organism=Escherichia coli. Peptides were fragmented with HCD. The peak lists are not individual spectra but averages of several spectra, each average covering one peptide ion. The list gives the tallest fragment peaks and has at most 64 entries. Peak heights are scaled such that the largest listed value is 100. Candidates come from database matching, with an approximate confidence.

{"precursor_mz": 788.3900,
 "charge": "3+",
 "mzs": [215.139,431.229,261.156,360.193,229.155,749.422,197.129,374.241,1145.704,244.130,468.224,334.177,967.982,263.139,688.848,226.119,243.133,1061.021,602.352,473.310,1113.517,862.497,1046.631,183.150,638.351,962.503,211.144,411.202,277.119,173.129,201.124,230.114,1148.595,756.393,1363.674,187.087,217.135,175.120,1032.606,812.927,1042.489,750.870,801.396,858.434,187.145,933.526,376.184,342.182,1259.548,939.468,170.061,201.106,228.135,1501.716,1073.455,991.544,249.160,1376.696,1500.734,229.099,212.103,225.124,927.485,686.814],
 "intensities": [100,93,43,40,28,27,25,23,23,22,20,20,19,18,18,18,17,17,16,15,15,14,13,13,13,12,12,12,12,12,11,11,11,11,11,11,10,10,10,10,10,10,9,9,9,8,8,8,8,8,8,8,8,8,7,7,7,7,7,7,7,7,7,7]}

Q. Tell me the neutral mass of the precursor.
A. A neutral mass of 2362.148 Da follows from (m/z − 1.00728) × 3.

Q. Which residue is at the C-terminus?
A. Residue: lysine (K).

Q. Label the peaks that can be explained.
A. 215.14 [a2+], 225.12 [b2-H2O+], 228.14 [int. IN], 243.13 [b2+], 244.13 [y2-NH3+], 261.16 [y2+], 277.12 [int. FE], 334.18 [int. GYL], 374.24 [y3+], 376.18 [int. FEV], 411.20 [b3-H2O+], 468.22 [b4-H2O+], 473.31 [y4+], 602.35 [y5+], 686.81 [b11++], 749.42 [y6+], 750.87 [y12++], 801.40 [y13++], 939.47 [y15++], 967.98 [y16++], 991.54 [y8+], 1061.02 [y17++], 1363.67 [y11+], 1500.73 [y12+], 1501.72 [y12+ 13C]

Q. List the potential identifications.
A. EIWGYLTHDEQELFEVINK
Match probability: 99%
Runners-up: none

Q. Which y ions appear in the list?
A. y2, y3, y4, y5, y6, y8, y11, y12, y13, y15, y16 and y17.

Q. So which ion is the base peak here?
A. What appears at m/z 215.139 is a2+, namely the first 2 residues (EI), charge 1+, minus CO.

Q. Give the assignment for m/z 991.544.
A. Peak m/z 991.544 -> y8+: the last 8 residues (ELFEVINK), charge 1+.

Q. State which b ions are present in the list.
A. b2 and b11.